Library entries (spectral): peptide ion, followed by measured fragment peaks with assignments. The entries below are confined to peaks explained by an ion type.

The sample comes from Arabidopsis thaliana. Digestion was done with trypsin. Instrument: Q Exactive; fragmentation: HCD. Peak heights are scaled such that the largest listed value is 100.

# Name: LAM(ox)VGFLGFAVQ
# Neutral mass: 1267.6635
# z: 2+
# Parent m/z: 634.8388
mz:120.081 int:58 = imm. F
mz:129.102 int:14 = int VG-CO
mz:130.050 int:58 = y_1-NH3
mz:143.118 int:5 = int LG-CO
mz:147.076 int:100 = y_1
mz:157.096 int:8 = int VG
mz:171.112 int:5 = int LG
mz:185.129 int:5 = b_2
mz:229.118 int:3 = y_2-NH3
mz:246.144 int:31 = y_2
mz:247.111 int:3 = int M(ox)V
mz:276.134 int:12 = int GFA
mz:317.182 int:4 = y_3
mz:318.183 int:4 = int GFL
mz:332.162 int:10 = b_3
mz:375.204 int:7 = int GFLG
mz:389.217 int:4 = int LGFA
mz:424.255 int:3 = b_5-CH4SO
mz:571.325 int:11 = b_6-CH4SO
mz:748.405 int:5 = b_7
mz:777.428 int:3 = a_8
mz:805.425 int:17 = b_8
mz:934.487 int:3 = b_9-H2O
mz:952.495 int:8 = b_9
mz:959.527 int:3 = b_10-CH4SO
mz:1023.523 int:5 = b_10
Conf.: near certain

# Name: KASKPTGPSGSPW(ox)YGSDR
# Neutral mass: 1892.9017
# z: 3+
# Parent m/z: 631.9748
mz:136.076 int:14 = imm. Y
mz:175.119 int:56 = y_1
mz:200.139 int:14 = b_2
mz:391.165 int:13 = y_6-H2O^2
mz:415.263 int:15 = b_4
mz:434.198 int:62 = y_4
mz:439.692 int:14 = y_7-H2O^2
mz:448.697 int:81 = y_7^2
mz:490.760 int:14 = b_11-H2O^2
mz:499.764 int:18 = b_11^2
mz:597.262 int:97 = y_5
mz:625.968 int:12 = precursor-H2O^3
mz:626.295 int:20 = precursor-NH3^3
mz:740.325 int:15 = y_14^2
mz:781.323 int:54 = y_6-H2O
mz:799.332 int:39 = y_6
mz:883.411 int:18 = y_17^2
mz:896.388 int:100 = y_7
mz:980.511 int:18 = b_11-H2O
mz:998.523 int:45 = b_11
mz:1040.445 int:14 = y_9
mz:1127.467 int:13 = y_10
Conf.: very likely